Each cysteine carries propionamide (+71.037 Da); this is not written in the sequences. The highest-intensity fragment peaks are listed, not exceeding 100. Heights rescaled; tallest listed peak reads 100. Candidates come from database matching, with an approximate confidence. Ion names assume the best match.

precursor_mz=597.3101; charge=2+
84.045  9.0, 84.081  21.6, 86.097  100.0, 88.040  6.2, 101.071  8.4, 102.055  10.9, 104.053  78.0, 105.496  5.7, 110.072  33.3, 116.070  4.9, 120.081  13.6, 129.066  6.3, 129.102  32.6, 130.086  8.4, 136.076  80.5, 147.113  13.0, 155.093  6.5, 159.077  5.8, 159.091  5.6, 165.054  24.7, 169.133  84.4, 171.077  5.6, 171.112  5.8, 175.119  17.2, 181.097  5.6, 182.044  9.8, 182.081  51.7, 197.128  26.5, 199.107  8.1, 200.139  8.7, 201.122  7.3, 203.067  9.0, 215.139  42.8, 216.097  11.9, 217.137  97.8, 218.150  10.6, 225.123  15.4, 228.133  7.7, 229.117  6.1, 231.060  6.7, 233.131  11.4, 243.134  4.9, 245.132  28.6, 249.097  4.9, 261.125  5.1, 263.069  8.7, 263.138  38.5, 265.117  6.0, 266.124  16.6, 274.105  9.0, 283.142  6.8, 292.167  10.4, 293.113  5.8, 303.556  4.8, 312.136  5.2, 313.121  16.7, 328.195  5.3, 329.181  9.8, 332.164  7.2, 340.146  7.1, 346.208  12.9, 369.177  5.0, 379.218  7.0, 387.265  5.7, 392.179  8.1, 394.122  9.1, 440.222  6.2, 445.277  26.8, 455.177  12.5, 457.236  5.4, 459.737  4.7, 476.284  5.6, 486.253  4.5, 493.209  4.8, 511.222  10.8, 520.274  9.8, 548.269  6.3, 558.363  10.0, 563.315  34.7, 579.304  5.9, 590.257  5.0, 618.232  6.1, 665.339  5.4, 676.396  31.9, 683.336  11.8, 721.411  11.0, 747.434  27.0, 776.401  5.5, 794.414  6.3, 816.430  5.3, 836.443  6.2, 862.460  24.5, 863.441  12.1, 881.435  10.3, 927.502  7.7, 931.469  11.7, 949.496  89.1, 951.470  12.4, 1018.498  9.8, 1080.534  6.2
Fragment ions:
86.097 → imm L/I
104.053 → imm M
175.119 → y1
217.137 → a2
245.132 → b2
274.105 → int(SN[Deamidated]A)
332.164 → b3
476.284 → y4
563.315 → y5
676.396 → y6
747.434 → y7
862.460 → y8
931.469 → y9-H2O
949.496 → y9
1080.534 → y10
Possible sequences:
1. LMSN[Deamidated]ALSTVTR [0.98]
Precursor mass error: -5.5 ppm
Explained intensity: 35%
Bonds covered: 8 of 10
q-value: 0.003
Source protein: Mitochondrial carrier homolog 1 (MTCH1, A7YY65)
Location: 156-166
Residues whose order the peaks leave open: T8-T10

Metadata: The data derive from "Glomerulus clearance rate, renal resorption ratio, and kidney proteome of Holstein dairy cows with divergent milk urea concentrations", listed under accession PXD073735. Material from Bos taurus was analysed. Sample conditions: strain: German Holstein; material: kidney cortex and medulla; medium: total mixed ration, 15% crude protein. Digest: trypsin. Source instrument: Q Exactive HF.